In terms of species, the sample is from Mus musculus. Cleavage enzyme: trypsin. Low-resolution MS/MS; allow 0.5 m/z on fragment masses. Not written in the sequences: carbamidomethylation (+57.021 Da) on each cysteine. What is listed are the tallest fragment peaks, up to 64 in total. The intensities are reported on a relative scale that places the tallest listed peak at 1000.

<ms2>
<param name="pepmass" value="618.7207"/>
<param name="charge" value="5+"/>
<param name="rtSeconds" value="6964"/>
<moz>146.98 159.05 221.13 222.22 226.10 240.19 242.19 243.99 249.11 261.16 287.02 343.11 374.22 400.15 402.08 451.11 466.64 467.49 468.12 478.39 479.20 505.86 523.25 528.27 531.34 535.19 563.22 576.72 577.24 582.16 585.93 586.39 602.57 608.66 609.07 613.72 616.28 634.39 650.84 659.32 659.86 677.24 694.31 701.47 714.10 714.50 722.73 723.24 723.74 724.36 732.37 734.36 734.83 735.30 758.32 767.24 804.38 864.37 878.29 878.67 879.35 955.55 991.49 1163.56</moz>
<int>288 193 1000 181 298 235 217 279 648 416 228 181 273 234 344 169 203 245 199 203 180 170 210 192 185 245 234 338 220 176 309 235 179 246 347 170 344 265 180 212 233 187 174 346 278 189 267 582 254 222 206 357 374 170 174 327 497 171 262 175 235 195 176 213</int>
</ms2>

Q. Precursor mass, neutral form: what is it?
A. 3088.567 Da, where the mass equals 5 times (m/z − 1.00728).

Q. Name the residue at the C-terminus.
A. That is lysine (K).

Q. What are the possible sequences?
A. TFVKNIHDQSM(ox)TNINDGLLKGIEMLNK
Reliability: 99%
Alternative assignments: none

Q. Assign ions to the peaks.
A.
146.98: y1
221.13: a2
249.11: b2
261.16: y2
374.22: y3
478.39: b8^2+
523.25: y9^2+
585.93: b10^2+
616.28: y5-H2O
634.39: y5
659.32: b11^2+
723.24: y13^2+
767.24: b13^2+
804.38: y7
955.55: b8

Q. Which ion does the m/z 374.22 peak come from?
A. It is y3 at m/z 374.22: the last 3 residues (LNK), charge 1+.

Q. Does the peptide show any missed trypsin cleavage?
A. 2: after K4 and K20.

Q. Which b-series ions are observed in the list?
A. b2, b8, b10, b11 and b13.